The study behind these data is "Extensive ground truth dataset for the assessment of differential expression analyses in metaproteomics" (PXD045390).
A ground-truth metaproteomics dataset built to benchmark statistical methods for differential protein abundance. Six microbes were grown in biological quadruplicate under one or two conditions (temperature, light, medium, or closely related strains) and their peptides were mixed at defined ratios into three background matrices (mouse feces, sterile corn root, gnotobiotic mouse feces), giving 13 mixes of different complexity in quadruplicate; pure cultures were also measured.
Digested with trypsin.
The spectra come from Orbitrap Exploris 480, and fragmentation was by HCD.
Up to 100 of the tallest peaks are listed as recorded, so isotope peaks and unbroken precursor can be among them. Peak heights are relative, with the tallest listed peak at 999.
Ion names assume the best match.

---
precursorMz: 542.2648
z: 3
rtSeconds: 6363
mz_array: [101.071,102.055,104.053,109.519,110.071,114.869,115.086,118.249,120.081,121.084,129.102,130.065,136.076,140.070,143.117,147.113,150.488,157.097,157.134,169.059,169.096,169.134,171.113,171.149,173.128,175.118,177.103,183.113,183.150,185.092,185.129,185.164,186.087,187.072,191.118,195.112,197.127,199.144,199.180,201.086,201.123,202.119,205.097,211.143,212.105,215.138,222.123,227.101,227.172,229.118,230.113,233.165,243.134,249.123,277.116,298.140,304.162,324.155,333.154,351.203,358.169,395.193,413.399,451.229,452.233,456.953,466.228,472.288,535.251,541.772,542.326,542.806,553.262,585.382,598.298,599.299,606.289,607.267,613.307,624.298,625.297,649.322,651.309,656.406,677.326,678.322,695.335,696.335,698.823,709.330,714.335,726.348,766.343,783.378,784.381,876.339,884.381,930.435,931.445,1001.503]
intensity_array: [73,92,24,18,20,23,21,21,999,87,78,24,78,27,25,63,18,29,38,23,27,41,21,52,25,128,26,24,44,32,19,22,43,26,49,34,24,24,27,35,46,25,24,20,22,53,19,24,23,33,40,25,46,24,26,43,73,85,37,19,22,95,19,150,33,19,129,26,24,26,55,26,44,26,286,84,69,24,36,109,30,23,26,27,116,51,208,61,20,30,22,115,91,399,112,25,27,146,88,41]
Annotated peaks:
120.081,imm(F)
783.378,y6
598.298,y4
695.335,b7
451.229,y3
466.228,int PPEAA
175.118,y1
677.326,b7-H2O
784.381,y6 M+1
624.298,b6
395.193,int PPEA
102.055,imm(E)
121.084,imm(F) M+1
324.155,int PPE
599.299,y4 M+1
304.162,y2
101.071,a1
606.289,b6-H2O
696.335,b7 M+1
553.262,b5
298.140,int PEA
186.087,int GQ
230.113,b2
333.154,int FGQ
201.086,int EA
195.112,int PP
452.233,y3 M+1
625.297,b6 M+1
709.330,y5-NH3
177.103,int FG-CO
277.116,int FE
202.119,a2
205.097,int FG
227.101,int PE
535.251,b5-H2O
607.267,b6-NH3
249.123,int FE-CO
212.105,b2-H2O
Shortlist:
#1 QTPPEAAFGQFFER: near certain
PTMs: none; Calculated mass: 1623.7682 Da; Mass error: +2.7 ppm; From protein: Nucleotidyltransferase (RL1943, Q1MHX4); Organism: Rhizobium johnstonii; Precursor neutral mass: 1623.773 Da; Order taken from the database: Q1-T2, P3-E5, G9-Q10